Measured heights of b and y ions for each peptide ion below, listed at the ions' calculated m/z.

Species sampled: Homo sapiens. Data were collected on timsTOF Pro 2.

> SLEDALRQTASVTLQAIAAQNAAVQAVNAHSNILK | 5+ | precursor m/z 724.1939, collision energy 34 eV
[507.764, 55.8] (b(9)²⁺)
[574.356, 40.5] (y(5))
[586.799, 70.0] (b(11)²⁺)
[597.833, 60.0] (y(11)²⁺)
[647.367, 65.8] (y(12)²⁺)
[686.857, 61.0] (b(13)²⁺)
[711.415, 38.4] (y(6))
[718.404, 65.8] (y(14)²⁺)
[743.399, 49.5] (b(14)²⁺)
[775.426, 26.3] (y(15)²⁺)
[782.452, 34.7] (y(7))
[785.415, 32.6] (b(7))
[839.455, 100.0] (y(16)²⁺)
[842.947, 45.3] (b(16)²⁺)
[874.974, 55.3] (y(17)²⁺)
[896.495, 16.8] (y(8))
[899.489, 15.3] (b(17)²⁺)
[910.492, 27.9] (y(18)²⁺)
[913.474, 5.3] (b(8))
[967.034, 43.7] (y(19)²⁺)
[995.563, 34.2] (y(9))
[1002.553, 65.8] (y(20)²⁺)
[1066.600, 23.7] (y(10))
[1085.559, 53.7] (b(10))
[1173.648, 63.1] (y(23)²⁺)
[1194.659, 51.1] (y(11))
[1271.659, 32.1] (b(12))
[1293.727, 25.8] (y(12))
[1364.765, 31.6] (y(13))
[1372.707, 11.6] (b(13))

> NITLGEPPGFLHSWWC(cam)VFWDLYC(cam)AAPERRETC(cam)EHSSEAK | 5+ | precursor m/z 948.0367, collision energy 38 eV
[218.150, 67.8] (y(2))
[228.134, 35.1] (b(2))
[329.182, 26.4] (b(3))
[442.266, 50.0] (b(4))
[499.287, 17.8] (b(5))
[628.330, 55.8] (b(6))
[745.344, 47.1] (y(12)²⁺)
[948.448, 100.0] (b(16)²⁺)
[1009.444, 43.3] (y(17)²⁺)
[1164.557, 25.0] (b(19)²⁺)
[1371.605, 40.9] (y(22)²⁺)

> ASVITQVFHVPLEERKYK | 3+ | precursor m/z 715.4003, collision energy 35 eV
[258.145, 46.8] (b(3))
[371.229, 49.8] (b(4))
[472.277, 42.8] (b(5))
[531.801, 50.6] (y(8)²⁺)
[649.864, 51.5] (y(10)²⁺)
[699.404, 42.8] (b(7))
[723.399, 41.6] (y(11)²⁺)
[723.415, 29.4] (y(5))
[772.933, 27.7] (y(12)²⁺)
[836.962, 52.4] (y(13)²⁺)
[887.486, 100.0] (y(14)²⁺)
[944.028, 51.1] (y(15)²⁺)
[993.562, 47.6] (y(16)²⁺)
[1037.078, 53.7] (y(17)²⁺)
[1062.594, 33.3] (y(8))
[1082.599, 32.9] (b(10))
[1161.663, 15.6] (y(9))
[1298.722, 5.2] (y(10))

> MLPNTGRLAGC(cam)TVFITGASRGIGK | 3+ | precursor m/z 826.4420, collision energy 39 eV
[373.219, 92.6] (y(8)²⁺)
[456.228, 69.8] (b(4))
[480.285, 81.2] (y(10)²⁺)
[553.819, 49.7] (y(11)²⁺)
[586.289, 64.5] (b(11)²⁺)
[614.297, 54.3] (b(6))
[617.373, 43.6] (y(6))
[636.813, 92.6] (b(12)²⁺)
[686.347, 53.7] (b(13)²⁺)
[688.410, 42.3] (y(7))
[745.432, 52.3] (y(8))
[759.881, 100.0] (b(14)²⁺)
[762.404, 73.8] (y(15)²⁺)
[770.398, 43.6] (b(7))
[816.423, 20.8] (b(15)²⁺)
[846.479, 57.0] (y(9))
[959.563, 51.7] (y(10))
[961.025, 62.4] (y(19)²⁺)
[1068.571, 63.8] (y(21)²⁺)
[1106.632, 58.4] (y(11))
[1117.097, 82.6] (y(22)²⁺)
[1137.596, 36.2] (b(22)²⁺)
[1205.700, 24.8] (y(12))
[1272.619, 7.4] (b(12))
[1371.687, 73.8] (b(13))

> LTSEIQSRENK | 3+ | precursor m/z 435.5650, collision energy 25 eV
[545.778, 82.5] (y(9)²⁺)
[596.302, 62.2] (y(10)²⁺)
[633.331, 57.3] (y(5))
[761.390, 75.7] (y(6))
[874.474, 25.2] (y(7))
[1003.517, 100.0] (y(8))
[1090.549, 73.8] (y(9))

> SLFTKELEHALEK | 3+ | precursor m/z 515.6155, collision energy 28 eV
[389.239, 20.8] (y(3))
[460.277, 33.3] (y(4))
[548.803, 100.0] (y(9)²⁺)
[578.803, 35.0] (b(10)²⁺)
[597.336, 36.3] (y(5))
[599.327, 64.4] (y(10)²⁺)
[672.862, 57.1] (y(11)²⁺)
[699.867, 31.0] (b(12)²⁺)
[706.377, 18.2] (b(6))
[726.378, 38.9] (y(6))
[839.462, 19.5] (y(7))
[948.504, 23.1] (b(8))
[968.505, 28.7] (y(8))

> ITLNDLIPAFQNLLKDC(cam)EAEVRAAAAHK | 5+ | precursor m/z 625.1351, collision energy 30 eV
[476.770, 59.8] (y(9)²⁺)
[557.293, 100.0] (b(5))
[656.825, 20.5] (y(12)²⁺)
[670.377, 85.4] (b(6))
[714.338, 70.9] (y(13)²⁺)
[834.928, 70.1] (y(15)²⁺)
[891.470, 48.7] (y(16)²⁺)
[948.491, 99.1] (y(17)²⁺)
[1012.521, 76.1] (y(18)²⁺)
[1023.569, 29.9] (y(10))
[1312.643, 7.7] (y(12))